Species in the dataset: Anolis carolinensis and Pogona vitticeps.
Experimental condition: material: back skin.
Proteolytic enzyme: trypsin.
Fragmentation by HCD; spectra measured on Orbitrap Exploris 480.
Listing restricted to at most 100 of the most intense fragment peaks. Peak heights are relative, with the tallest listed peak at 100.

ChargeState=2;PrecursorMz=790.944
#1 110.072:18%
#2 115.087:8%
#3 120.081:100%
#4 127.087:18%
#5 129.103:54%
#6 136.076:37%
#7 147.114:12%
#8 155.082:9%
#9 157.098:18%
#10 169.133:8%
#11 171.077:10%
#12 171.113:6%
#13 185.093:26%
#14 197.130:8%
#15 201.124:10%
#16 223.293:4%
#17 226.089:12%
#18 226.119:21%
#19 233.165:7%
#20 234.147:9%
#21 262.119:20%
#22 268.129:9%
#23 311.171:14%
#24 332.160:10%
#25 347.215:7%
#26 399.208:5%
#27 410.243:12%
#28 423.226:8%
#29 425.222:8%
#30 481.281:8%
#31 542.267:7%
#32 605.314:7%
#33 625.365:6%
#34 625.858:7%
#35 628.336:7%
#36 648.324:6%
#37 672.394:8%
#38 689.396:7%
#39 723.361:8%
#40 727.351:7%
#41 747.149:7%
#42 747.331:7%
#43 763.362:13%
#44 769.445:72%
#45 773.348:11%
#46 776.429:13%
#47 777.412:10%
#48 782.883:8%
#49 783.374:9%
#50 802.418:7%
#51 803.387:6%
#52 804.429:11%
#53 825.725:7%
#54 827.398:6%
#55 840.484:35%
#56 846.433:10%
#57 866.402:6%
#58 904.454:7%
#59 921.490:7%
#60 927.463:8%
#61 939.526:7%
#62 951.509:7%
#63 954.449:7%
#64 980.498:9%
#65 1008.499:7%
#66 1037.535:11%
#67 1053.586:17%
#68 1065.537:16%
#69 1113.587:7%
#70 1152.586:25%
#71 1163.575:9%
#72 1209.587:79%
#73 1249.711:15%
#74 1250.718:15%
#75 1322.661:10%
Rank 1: SPFPVNVAPPLDLSK
Match confidence: secure
Lower-ranked matches: n/a
Calculated mass: 1579.8610 Da
Share of listed intensity explained: 41%
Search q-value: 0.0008
Precursor neutral mass: 1579.873 Da
Identified fragments: {"immonium F": 120.081, "y7+": 769.445, "y1-H2O+": 129.103, "y8+": 840.484, "b2+": 185.093, "a2+": 157.098, "y10+": 1053.586, "y12+ M+1": 1250.718, "y12+": 1249.711, "internal PVN": 311.171, "y1+": 147.114, "internal PVNV": 410.243, "b3+": 332.160, "y2+": 234.147, "internal PPLD": 423.226, "internal PVNVA": 481.281, "y6+": 672.394, "y12++": 625.365}